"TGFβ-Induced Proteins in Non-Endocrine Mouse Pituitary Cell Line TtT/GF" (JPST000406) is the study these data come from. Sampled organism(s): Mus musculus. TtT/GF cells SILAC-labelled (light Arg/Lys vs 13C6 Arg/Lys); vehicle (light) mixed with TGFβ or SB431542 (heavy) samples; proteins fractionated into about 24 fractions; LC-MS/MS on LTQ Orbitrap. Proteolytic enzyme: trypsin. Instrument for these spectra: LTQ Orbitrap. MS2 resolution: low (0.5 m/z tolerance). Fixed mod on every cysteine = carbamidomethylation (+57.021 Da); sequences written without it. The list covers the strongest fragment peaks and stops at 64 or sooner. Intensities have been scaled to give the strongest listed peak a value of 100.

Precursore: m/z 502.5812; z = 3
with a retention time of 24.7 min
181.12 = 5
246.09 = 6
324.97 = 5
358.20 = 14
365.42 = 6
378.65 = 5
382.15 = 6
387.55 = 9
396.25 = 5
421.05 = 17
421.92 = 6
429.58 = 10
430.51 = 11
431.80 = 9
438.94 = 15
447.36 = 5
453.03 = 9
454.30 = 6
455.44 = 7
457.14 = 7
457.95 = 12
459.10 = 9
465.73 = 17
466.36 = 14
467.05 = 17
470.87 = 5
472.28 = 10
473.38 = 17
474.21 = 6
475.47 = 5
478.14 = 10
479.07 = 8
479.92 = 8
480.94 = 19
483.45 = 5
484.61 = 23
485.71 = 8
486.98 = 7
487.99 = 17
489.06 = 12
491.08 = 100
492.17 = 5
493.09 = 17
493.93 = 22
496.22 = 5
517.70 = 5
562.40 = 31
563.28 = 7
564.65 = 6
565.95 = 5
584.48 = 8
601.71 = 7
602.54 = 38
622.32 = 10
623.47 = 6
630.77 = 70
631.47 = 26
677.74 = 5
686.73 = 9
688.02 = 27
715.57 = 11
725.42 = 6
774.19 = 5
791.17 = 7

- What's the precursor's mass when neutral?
  It is 1504.722 Da, since (m/z − 1.00728) × 3 gives that value.

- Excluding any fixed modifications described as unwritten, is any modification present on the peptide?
  Yep: a heavy SILAC label on K11 and a heavy SILAC label on K12.

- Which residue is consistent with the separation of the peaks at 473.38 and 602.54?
  The observed gap, 129.16, agrees with the residue mass of glutamate (E), 129.04.

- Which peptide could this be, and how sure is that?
  MNHFTCLEDAK(+6.02)K(+6.02)
Est. probability: 99%

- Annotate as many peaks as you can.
  * 246.09 = b2
* 358.20 = y3 or y6^2
* 396.25 = b6^2
* 453.03 = b7^2
* 455.44 = y4-H2O
* 473.38 = y4
* 474.21 = y4+i
* 562.40 = y9^2
* 584.48 = y5-H2O
* 602.54 = y5
* 630.77 = y10^2
* 688.02 = y11^2
* 715.57 = y6

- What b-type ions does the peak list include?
  b2, b6 and b7.

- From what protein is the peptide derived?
  Protein mono-ADP-ribosyltransferase PARP3 (Parp3, Q3ULW8), residues 109 to 120.

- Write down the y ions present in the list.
  y4, y5, y6, y9, y10 and y11.